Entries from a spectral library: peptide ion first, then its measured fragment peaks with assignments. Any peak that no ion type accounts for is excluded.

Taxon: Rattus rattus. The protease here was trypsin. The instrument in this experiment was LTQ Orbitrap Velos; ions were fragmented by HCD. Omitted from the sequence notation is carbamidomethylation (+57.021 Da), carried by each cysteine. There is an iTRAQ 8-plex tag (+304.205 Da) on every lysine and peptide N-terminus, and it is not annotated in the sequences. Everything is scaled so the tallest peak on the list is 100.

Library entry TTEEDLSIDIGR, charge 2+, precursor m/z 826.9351
102.055 3 imm(E)
112.087 5 imm(R-NH3)
158.092 16 y1-NH3
173.129 5 LS-CO internal
175.119 43 y1
201.124 14 LS internal
215.114 17 y2-NH3
229.118 5 DL internal
231.097 4 TE internal
232.140 12 y2
245.079 3 ED internal
305.210 3 intact tag
316.150 11 DLS internal
328.198 8 y3-NH3
345.224 100 y3
356.108 5 EED-H2O internal
374.117 4 EED internal
406.256 6 b1
429.234 5 DLSI internal
443.224 5 y4-NH3
460.251 8 y4
475.166 4 TEED internal
489.295 3 b2-H2O
507.304 3 b2
573.335 3 y5
618.337 5 b3-H2O
636.348 5 b3
660.368 6 y6
765.389 3 b4
773.451 24 y7
862.406 3 b5-H2O
880.417 13 b5
888.478 5 y8
1017.524 3 y9
Assignment confidence: near certain, 99%

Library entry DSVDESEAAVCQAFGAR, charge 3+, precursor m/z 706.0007
102.055 28 imm(E)
133.043 11 imm(C(cam))
158.092 9 y1-NH3
175.119 35 y1
303.177 19 y3
305.210 11 intact tag
360.135 14 CQA internal
420.237 37 b1
433.222 8 y4-NH3
450.247 26 y4
489.266 18 b2-H2O
507.266 22 b2
521.283 36 y5
606.336 43 b3
649.340 24 y6
721.364 43 b4
792.331 10 y7-NH3
809.372 100 y7
850.405 50 b5
908.439 41 y8
919.433 34 b6-H2O
937.432 15 b6
979.474 37 y9
1050.511 18 y10
1066.484 24 b7
1137.520 22 b8
1208.549 13 b9
Assignment confidence: near certain, 99%

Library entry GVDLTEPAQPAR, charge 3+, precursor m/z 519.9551
101.071 10 imm(Q)
102.055 15 imm(E)
112.087 3 imm(R-NH3)
141.102 18 PA-CO internal
158.092 6 y1-NH3
169.097 18 PA internal
175.119 28 y1
200.103 4 AQ internal
229.131 5 y2-NH3
297.156 22 PAQ internal
305.209 4 intact tag
320.183 4 y6++
326.182 27 y3-NH3
343.209 28 y3
362.231 42 b1
394.207 3 PAQP internal
433.304 15 a2
453.257 4 y4-H2O
454.239 7 y4-NH3
461.299 25 b2
471.268 9 y4
542.305 23 y5
576.326 100 b3
622.331 6 y6-NH3
639.357 98 y6
661.412 4 a4
689.409 9 b4
750.391 4 y7-H2O
768.399 7 y7
772.447 12 b5-H2O
790.460 4 b5
869.443 4 y8
901.493 3 b6-H2O
919.501 25 b6
Assignment confidence: near certain, 99%

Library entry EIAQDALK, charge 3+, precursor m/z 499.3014
101.071 9 imm(Q)
102.055 2 imm(E)
157.134 4 IA-CO internal
185.129 2 IA internal
200.103 7 AQ internal
244.093 10 QD internal
305.209 5 intact tag
315.130 9 AQD internal
406.257 6 a1
434.252 100 b1
451.315 44 y1
519.341 10 a2
529.325 3 b2-H2O
547.336 52 b2
564.399 13 y2
590.378 3 a3
618.373 22 b3
635.441 3 y3
746.432 4 b4
750.464 2 y4
844.432 2 b5-NH3
861.458 15 b5
932.491 2 b6
Assignment confidence: near certain, 99%